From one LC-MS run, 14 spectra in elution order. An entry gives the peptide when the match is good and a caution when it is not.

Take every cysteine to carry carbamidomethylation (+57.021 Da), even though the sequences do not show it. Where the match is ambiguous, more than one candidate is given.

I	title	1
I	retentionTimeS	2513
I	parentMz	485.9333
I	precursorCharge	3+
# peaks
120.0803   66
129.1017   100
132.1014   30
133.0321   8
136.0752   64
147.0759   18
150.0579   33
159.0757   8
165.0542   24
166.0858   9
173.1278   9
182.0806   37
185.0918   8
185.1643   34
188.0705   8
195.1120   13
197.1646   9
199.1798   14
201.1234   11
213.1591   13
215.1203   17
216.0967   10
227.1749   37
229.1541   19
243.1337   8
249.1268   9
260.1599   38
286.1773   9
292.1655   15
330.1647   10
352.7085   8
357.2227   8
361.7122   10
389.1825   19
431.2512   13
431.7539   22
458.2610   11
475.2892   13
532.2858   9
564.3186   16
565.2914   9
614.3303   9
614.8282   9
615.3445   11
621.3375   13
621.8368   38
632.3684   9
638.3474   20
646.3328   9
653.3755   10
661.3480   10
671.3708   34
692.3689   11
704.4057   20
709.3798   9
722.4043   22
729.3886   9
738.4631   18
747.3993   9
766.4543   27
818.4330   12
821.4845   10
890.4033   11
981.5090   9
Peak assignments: 120.0803 immonium F; 129.1017 b(2)^2+; 132.1014 y(1); 136.0752 immonium Y; 243.1337 y(2)-17; 260.1599 y(2); 330.1647 y(3)-17; 458.2610 y(4)-17; 475.2892 y(4); 615.3445 b(5)-17; 632.3684 b(5); 638.3474 y(5); 692.3689 y(6)-17; 709.3798 y(6); 729.3886 b(6)-18; 747.3993 b(6); 818.4330 b(7); 981.5090 b(8)
Proposed peptide: KKIFDDAYKSQL - 99%

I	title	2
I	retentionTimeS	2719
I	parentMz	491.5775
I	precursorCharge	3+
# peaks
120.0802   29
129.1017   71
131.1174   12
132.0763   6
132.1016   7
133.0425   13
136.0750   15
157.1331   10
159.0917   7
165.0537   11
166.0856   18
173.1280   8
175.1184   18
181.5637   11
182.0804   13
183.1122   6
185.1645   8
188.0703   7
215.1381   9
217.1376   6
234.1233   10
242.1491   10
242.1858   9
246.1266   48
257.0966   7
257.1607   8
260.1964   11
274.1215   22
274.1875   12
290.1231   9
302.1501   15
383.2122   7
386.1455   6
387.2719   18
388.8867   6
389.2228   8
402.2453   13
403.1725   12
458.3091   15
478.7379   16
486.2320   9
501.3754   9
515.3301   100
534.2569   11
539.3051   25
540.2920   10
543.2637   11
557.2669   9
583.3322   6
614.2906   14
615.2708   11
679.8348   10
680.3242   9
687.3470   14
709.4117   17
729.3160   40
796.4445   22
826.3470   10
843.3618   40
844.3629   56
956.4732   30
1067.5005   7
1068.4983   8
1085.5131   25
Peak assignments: 132.1016 y(1); 133.0425 immonium C(cam); 246.1266 a(2); 274.1215 b(2); 402.2453 y(3); 478.7379 y(8)^2+; 534.2569 y(9)-18^2+; 539.3051 y(4); 543.2637 y(9)^2+; 709.4117 y(6); 796.4445 y(7); 956.4732 y(8); 1067.5005 y(9)-18; 1068.4983 y(9)-17; 1085.5131 y(9)
Proposed peptide: ICIECSGIHRNL as its M+1 isotope - 99%

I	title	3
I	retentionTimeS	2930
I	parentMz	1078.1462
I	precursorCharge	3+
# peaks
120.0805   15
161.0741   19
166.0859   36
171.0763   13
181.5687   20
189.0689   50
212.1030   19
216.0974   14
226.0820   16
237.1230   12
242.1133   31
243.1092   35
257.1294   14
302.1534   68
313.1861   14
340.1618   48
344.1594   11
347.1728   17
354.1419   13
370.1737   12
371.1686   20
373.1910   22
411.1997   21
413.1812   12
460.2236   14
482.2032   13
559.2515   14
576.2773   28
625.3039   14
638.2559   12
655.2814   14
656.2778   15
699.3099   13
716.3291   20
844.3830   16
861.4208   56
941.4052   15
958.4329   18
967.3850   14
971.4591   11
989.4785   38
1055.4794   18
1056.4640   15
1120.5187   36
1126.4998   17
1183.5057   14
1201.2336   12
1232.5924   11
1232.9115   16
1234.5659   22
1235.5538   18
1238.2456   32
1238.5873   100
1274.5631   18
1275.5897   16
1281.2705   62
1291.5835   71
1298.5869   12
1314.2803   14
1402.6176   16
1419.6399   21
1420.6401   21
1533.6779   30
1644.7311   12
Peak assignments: 120.0805 immonium F; 161.0741 a(2); 166.0859 y(1); 189.0689 b(2); 212.1030 int(PN); 216.0974 int(SQ); 237.1230 y(2); 242.1133 int(SGP); 243.1092 int(QN); 302.1534 b(3); 340.1618 int(PNQ); 347.1728 y(3)-18; 370.1737 int(QSGP); 371.1686 int(QQN); 373.1910 b(4); 411.1997 int(PNQA); 460.2236 b(5); 559.2515 y(5)-17; 576.2773 y(5); 699.3099 b(7)-17; 861.4208 y(7); 941.4052 b(9)-17; 958.4329 b(9); 971.4591 y(8)-18; 989.4785 y(8); 1120.5187 y(9); 1234.5659 y(10); 1274.5631 y(11)-17; 1291.5835 y(11); 1402.6176 y(12)-17; 1419.6399 y(12); 1420.6401 y(12) M+1; 1533.6779 y(13)
Proposed peptide: GMLASQQNQSGPSGNNQNQGNMQREPNQAF - 99%

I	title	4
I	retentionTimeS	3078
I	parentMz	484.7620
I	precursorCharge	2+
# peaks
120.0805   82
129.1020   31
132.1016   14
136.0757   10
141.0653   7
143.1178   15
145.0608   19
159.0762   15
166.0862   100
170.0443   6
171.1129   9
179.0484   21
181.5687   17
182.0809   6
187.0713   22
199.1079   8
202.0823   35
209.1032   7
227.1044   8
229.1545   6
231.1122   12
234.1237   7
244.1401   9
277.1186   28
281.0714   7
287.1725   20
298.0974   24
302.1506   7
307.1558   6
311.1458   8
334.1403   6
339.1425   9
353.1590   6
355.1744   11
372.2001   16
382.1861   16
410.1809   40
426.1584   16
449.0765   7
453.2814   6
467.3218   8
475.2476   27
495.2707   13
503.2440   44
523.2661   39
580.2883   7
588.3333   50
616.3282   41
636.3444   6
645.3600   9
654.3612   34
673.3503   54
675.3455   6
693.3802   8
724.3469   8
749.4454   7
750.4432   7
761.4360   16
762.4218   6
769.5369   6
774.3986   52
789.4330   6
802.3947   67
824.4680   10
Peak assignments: 132.1016 y(1); 145.0608 b(2); 202.0823 b(3); 453.2814 y(4); 636.3444 y(7)-18; 654.3612 y(7); 724.3469 b(9); 824.4680 y(9)
Proposed peptide: SGGLGGSHALL - 90%

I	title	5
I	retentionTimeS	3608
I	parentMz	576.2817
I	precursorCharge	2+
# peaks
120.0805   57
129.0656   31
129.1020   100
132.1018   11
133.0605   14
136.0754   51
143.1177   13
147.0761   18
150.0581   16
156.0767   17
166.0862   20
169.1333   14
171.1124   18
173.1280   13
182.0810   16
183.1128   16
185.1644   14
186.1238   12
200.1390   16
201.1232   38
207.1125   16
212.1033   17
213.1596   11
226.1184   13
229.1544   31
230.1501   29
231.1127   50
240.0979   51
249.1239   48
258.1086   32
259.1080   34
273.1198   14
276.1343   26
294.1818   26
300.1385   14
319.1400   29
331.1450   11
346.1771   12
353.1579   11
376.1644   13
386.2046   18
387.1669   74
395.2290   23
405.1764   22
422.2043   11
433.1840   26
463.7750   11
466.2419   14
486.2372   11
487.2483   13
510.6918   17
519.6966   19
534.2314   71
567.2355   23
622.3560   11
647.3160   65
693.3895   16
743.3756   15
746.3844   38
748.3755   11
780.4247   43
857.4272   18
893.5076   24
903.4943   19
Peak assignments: 120.0805 immonium F; 136.0754 immonium Y; 182.0810 y(1); 249.1239 a(2); 259.1080 b(2)-18; 319.1400 y(2); 353.1579 int(TGGH); 376.1644 y(3); 387.1669 b(3)-18; 405.1764 b(3); 433.1840 y(4); 486.2372 b(4)-18; 534.2314 y(5); 647.3160 y(6); 746.3844 y(7)
Proposed peptide: EFQVITGGHY as its M+1 isotope - 99%

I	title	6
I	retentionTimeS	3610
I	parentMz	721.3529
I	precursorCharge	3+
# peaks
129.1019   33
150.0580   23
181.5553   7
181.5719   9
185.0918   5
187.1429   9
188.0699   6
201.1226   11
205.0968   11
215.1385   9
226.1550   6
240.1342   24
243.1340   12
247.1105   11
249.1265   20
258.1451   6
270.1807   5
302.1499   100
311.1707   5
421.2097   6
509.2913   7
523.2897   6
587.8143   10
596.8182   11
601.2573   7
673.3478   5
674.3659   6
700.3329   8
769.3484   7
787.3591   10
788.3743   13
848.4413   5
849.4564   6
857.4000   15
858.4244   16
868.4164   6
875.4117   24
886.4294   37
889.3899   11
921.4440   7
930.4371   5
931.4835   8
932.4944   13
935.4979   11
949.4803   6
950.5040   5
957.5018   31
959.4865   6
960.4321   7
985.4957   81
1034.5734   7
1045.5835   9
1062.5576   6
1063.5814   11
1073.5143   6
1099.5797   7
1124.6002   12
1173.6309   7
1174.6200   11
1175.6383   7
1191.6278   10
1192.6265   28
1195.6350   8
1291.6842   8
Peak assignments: 205.0968 y(1); 302.1499 y(2); 596.8182 b(11)-18^2+; 601.2573 b(5); 700.3329 b(6); 769.3484 b(7)-18; 787.3591 b(7); 868.4164 b(8)-18; 886.4294 b(8); 921.4440 b(18)-18^2+; 957.5018 a(9); 985.4957 b(9); 1192.6265 b(11)-18
Proposed peptide: ERGEEVSVVPKTSASTDSPW as its M+1 isotope - 90%

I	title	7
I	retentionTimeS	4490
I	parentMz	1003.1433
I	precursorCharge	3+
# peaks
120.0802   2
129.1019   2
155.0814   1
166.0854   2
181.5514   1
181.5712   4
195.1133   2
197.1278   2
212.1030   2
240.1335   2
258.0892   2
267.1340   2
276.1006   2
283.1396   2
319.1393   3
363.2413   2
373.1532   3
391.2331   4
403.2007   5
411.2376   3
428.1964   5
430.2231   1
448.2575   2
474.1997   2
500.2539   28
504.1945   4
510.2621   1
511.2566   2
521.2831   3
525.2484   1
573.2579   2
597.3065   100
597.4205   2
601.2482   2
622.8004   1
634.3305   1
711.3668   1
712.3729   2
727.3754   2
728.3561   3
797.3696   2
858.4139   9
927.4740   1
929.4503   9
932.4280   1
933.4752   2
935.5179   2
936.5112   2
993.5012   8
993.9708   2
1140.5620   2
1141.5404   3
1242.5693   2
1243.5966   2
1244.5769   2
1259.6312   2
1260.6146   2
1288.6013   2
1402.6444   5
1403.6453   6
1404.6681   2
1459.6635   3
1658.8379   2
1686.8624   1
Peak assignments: 120.0802 immonium F; 155.0814 int(GP); 166.0854 y(1); 212.1030 int(PN); 240.1335 int(PAA); 267.1340 y(2); 283.1396 int(APN); 411.2376 int(PGQK); 430.2231 b(3); 474.1997 int(PNFD); 711.3668 y(6); 712.3729 y(6) M+1; 858.4139 b(7); 929.4503 b(8); 993.5012 y(9); 1288.6013 y(25)^2+; 1402.6444 b(12); 1403.6453 b(12) M+1; 1459.6635 b(13)
Proposed peptide: CLRLAEDAPNFDGPAAEGQPGQKQSTTF as its M+2 isotope - 90%

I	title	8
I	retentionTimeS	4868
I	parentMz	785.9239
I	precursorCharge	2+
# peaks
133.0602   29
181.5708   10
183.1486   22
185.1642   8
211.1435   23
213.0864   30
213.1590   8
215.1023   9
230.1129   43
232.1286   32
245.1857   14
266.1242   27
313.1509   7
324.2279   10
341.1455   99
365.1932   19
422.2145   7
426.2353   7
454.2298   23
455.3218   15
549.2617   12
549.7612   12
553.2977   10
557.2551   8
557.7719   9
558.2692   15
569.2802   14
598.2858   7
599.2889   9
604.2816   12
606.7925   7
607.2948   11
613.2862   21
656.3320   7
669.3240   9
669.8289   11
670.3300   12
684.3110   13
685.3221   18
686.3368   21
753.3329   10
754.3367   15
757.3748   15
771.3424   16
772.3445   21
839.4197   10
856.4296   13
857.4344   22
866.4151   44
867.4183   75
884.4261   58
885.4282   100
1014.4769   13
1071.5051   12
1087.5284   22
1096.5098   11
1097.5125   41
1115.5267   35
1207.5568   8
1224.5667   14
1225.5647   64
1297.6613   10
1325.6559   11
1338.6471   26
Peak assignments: 245.1857 y(2); 455.3218 y(4); 549.2617 b(10)-18^2+; 549.7612 b(10)-18^2+ M+1; 558.2692 b(10)^2+; 598.2858 b(11)-17^2+; 606.7925 b(11)^2+; 607.2948 b(11)^2+ M+1; 686.3368 b(6); 757.3748 b(7); 1014.4769 b(9); 1087.5284 a(10); 1097.5125 b(10)-18; 1115.5267 b(10); 1297.6613 a(12); 1325.6559 b(12)
Proposed peptide: QRCGAIAEQTPILL as its M+1 isotope - 85%

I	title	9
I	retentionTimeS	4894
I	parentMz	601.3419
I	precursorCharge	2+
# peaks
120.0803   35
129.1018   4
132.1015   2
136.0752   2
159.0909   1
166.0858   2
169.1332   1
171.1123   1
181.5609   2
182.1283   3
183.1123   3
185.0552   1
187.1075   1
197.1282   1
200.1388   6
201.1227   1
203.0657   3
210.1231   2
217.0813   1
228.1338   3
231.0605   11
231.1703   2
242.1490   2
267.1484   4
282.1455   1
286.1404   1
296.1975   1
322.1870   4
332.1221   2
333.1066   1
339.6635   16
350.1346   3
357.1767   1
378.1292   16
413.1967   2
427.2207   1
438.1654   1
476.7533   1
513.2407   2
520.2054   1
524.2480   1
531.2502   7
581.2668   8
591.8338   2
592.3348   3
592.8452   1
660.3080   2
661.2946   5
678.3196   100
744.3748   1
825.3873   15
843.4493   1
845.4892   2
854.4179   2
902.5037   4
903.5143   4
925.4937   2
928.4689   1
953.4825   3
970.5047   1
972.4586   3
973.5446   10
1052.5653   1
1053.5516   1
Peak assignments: 120.0803 immonium F; 132.1015 y(1); 200.1388 a(2); 210.1231 b(2)-18; 228.1338 b(2); 231.1703 y(2); 282.1455 b(3)-17; 427.2207 b(8)-18^2+; 476.7533 b(9)-18^2+; 591.8338 parent-18^2+; 592.3348 parent-18^2+ M+1; 845.4892 y(7); 854.4179 b(8)-17; 902.5037 y(8); 903.5143 y(8) M+1; 953.4825 b(9)-17; 970.5047 b(9); 973.5446 y(9)
Proposed peptide: QVAGPDRFVVL as its M+1 isotope - 85%

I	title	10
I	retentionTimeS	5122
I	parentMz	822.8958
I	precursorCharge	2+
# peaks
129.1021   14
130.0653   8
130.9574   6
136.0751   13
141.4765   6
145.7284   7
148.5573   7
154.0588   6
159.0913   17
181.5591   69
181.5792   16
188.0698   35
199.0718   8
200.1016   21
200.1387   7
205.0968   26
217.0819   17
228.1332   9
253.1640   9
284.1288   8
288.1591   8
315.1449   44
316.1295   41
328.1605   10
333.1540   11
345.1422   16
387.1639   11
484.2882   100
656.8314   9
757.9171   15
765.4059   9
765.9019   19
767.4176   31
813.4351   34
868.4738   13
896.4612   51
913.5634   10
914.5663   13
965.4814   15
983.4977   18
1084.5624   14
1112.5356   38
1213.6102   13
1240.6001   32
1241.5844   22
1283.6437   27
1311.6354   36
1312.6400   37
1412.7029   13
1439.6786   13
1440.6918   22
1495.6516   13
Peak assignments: 159.0913 immonium W; 199.0718 int(ES-18); 200.1016 int(QA); 205.0968 y(1); 217.0819 int(ES); 253.1640 b(2)-17; 315.1449 y(2)-18; 316.1295 y(2)-17; 328.1605 int(QAQ); 333.1540 y(2); 345.1422 int(SEQ); 387.1639 y(3)-17; 484.2882 b(4); 767.4176 b(6); 896.4612 b(7); 965.4814 b(8)-18; 983.4977 b(8); 1112.5356 b(9); 1240.6001 b(10); 1283.6437 a(11); 1311.6354 b(11); 1312.6400 b(11) M+1; 1439.6786 b(12); 1440.6918 b(12) M+1
Proposed peptide: IRVDPWESEQAQW as its M+1 isotope - 99%

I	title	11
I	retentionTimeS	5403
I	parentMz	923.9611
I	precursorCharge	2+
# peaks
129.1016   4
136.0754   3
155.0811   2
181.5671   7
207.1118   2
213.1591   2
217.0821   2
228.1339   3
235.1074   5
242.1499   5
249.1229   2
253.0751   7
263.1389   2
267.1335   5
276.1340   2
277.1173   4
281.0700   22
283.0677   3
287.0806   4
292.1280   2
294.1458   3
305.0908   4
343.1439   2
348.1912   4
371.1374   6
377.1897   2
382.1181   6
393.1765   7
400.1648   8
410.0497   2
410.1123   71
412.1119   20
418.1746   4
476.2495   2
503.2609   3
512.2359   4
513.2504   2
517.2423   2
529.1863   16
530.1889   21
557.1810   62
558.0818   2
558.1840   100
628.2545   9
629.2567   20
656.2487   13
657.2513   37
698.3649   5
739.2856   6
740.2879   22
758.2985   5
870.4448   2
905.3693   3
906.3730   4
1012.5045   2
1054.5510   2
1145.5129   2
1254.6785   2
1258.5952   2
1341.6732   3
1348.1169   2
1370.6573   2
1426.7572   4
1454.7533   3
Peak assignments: no assignments
Proposed peptide: unassigned

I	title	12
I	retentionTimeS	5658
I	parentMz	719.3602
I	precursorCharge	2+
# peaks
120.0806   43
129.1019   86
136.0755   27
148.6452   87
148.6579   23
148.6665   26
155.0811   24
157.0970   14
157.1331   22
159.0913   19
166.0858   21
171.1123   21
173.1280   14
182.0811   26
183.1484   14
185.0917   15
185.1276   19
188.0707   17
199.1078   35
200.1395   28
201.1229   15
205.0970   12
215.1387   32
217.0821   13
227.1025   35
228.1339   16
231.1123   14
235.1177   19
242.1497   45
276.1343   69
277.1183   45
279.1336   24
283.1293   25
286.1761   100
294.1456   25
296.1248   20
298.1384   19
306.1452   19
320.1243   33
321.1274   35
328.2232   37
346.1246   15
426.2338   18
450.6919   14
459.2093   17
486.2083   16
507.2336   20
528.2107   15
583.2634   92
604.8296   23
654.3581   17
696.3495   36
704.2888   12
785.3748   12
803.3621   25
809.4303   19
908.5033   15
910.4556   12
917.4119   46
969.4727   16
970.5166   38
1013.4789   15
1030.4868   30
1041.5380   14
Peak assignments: 120.0806 immonium F; 166.0858 y(1); 276.1343 y(2)-18; 277.1183 y(2)-17; 294.1456 y(2); 450.6919 b(8)-17^2+; 459.2093 b(8)^2+; 507.2336 b(9)-17^2+; 704.2888 b(6); 803.3621 b(7); 917.4119 b(8); 1013.4789 b(9)-17; 1030.4868 b(9)
Proposed peptide: MEKEDAVNILQF as its M+1 isotope - 99%

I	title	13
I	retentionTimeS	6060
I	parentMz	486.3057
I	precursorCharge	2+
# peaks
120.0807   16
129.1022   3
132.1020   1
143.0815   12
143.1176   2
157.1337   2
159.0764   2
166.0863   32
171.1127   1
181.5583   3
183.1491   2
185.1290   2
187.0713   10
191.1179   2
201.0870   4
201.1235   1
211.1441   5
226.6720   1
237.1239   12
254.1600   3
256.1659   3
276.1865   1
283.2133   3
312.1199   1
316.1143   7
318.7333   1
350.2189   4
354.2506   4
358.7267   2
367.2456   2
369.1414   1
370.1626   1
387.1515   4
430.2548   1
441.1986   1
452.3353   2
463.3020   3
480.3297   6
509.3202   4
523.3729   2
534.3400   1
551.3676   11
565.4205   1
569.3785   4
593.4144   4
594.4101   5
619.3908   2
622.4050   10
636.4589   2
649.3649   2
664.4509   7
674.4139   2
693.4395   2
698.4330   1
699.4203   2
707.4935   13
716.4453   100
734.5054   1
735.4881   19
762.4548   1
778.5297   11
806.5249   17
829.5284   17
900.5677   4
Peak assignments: 120.0807 immonium F; 143.0815 b(2); 157.1337 int(AL-28); 166.0863 y(1); 183.1491 int(LP-28); 185.1290 int(AL); 211.1441 int(LP); 237.1239 y(2); 254.1600 int(PR); 256.1659 b(3); 358.7267 y(6)^2+; 367.2456 int(LPR); 480.3297 int(LPRL); 509.3202 b(5); 551.3676 int(PRLIA); 594.4101 a(6); 619.3908 y(5); 622.4050 b(6); 699.4203 y(6)-17; 707.4935 a(7); 716.4453 y(6); 735.4881 b(7); 778.5297 a(8); 806.5249 b(8); 829.5284 y(7); 900.5677 y(8)
Proposed peptide: AALPRLIAF - 99%

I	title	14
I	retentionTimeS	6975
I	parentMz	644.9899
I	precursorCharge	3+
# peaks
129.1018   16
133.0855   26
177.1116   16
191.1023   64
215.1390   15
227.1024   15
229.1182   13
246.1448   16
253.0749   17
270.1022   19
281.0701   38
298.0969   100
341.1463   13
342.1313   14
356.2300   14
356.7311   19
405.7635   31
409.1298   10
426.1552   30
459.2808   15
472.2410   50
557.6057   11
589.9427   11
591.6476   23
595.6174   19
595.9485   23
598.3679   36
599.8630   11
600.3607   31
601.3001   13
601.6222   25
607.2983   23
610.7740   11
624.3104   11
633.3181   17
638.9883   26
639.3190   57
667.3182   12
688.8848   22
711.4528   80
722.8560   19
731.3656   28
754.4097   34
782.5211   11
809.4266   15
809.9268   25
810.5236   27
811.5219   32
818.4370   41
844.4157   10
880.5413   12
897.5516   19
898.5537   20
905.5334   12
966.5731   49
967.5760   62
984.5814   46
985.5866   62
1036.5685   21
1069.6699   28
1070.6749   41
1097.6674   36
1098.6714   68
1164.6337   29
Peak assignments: 229.1182 y(2)-17; 246.1448 y(2); 270.1022 a(2); 298.0969 b(2); 341.1463 int(PEN); 409.1298 b(3)-17; 426.1552 b(3); 472.2410 y(4); 591.6476 y(15)^3+; 610.7740 b(10)^2+; 638.9883 parent-18^3+; 639.3190 parent-17^3+; 667.3182 b(11)^2+; 688.8848 y(12)^2+; 722.8560 b(12)-17^2+; 731.3656 b(12)^2+; 754.4097 y(13)^2+; 809.4266 y(14)-18^2+; 809.9268 y(14)-17^2+; 818.4370 y(14)^2+; 844.4157 b(14)^2+
Proposed peptide: CHQMGVVHRDLKPENL - 90%

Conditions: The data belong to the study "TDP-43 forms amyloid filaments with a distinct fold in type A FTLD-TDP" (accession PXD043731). Species sampled: Homo sapiens. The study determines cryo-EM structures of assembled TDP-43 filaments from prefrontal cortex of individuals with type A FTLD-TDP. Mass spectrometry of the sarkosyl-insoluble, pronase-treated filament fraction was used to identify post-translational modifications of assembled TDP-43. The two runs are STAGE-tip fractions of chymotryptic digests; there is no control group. Protein cleavage by chymotrypsin. Mass spectrometer: Orbitrap Eclipse. Fragmentation method: HCD.